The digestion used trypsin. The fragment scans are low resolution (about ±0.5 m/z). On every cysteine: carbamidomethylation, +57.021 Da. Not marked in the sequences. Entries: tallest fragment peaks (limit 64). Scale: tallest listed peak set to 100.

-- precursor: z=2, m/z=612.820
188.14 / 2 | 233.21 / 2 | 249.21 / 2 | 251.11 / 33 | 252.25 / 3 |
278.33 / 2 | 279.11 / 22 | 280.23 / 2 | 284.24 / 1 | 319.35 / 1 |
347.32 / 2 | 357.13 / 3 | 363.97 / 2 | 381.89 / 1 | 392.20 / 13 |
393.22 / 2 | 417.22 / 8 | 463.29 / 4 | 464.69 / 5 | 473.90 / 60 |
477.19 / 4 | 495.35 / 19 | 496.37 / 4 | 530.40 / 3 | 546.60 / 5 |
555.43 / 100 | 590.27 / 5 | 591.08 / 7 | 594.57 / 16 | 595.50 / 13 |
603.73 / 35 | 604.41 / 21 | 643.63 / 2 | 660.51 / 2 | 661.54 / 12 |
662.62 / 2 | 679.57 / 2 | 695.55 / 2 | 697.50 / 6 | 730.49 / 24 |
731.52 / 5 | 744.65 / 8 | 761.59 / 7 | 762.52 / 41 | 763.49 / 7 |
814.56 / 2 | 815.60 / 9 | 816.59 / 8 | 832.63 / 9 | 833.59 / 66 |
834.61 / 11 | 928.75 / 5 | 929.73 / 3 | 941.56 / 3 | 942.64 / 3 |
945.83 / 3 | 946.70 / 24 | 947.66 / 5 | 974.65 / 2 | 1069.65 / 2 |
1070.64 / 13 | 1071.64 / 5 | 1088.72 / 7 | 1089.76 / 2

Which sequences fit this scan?
DYLATR[+10.0083]PNEK[+8.0142]
Confidence: 99%

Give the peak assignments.
555.43 -> y(9)^2+, 833.59 -> y(7), 473.90 -> y(8)^2+, 762.52 -> y(6), 603.73 -> precursor-H2O^2+, 251.11 -> a(2), 730.49 -> b(6), 946.70 -> y(8), 279.11 -> b(2), 495.35 -> y(4), 1070.64 -> b(9), 392.20 -> b(3), 661.54 -> y(5), 834.61 -> y(7) isotope, 815.60 -> y(7)-H2O, 417.22 -> y(7)^2+, 744.65 -> y(6)-H2O, 763.49 -> y(6) isotope, 731.52 -> b(6) isotope, 1071.64 -> b(9) isotope, 947.66 -> y(8) isotope, 928.75 -> y(8)-H2O, 496.37 -> y(4) isotope, 463.29 -> b(4), 941.56 -> b(8), 929.73 -> y(8)-H2O isotope, 393.22 -> b(3) isotope, 662.62 -> y(5) isotope, 284.24 -> y(2)

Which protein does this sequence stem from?
3-hydroxy-3-methylglutaryl coenzyme A synthase (mvaS, A0A0H3KAI2), residues 123 to 132.